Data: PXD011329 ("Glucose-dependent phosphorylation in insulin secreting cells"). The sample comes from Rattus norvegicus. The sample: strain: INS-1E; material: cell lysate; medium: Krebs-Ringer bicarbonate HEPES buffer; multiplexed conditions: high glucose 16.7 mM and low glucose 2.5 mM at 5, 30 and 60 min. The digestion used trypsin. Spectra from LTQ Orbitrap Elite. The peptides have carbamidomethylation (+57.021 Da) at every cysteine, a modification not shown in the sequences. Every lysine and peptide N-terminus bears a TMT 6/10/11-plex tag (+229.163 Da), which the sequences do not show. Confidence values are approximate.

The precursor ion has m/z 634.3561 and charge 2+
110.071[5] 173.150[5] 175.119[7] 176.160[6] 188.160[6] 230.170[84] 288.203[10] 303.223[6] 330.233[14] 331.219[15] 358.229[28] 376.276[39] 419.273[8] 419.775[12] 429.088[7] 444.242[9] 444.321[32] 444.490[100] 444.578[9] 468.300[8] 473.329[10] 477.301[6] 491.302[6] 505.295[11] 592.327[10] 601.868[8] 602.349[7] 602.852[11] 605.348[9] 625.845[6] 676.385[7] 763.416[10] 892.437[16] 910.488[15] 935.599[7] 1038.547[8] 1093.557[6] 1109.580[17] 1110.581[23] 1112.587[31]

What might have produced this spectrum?
QFSANDK
Estimated probability: 99%

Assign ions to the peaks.
y1 at 376.276 | y2 at 491.302 | y3 at 605.348 | y4 at 676.385 | y5 at 763.416 | y6 at 910.488 | b1 at 358.229 | b2 at 505.295 | b3 at 592.327 | b6 at 892.437 | a1 at 330.233 | a2 at 477.301 | precursor-NH3 2+ at 625.845 | whole tag at 230.170

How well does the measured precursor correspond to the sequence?
Compared with the calculated m/z (634.3560), the error amounts to +0.2 ppm.

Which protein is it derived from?
Phosphoglucomutase-1 (Pgm1, P38652), residues 458 to 464.

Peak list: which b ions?
b1, b2, b3 and b6.

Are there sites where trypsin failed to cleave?
No.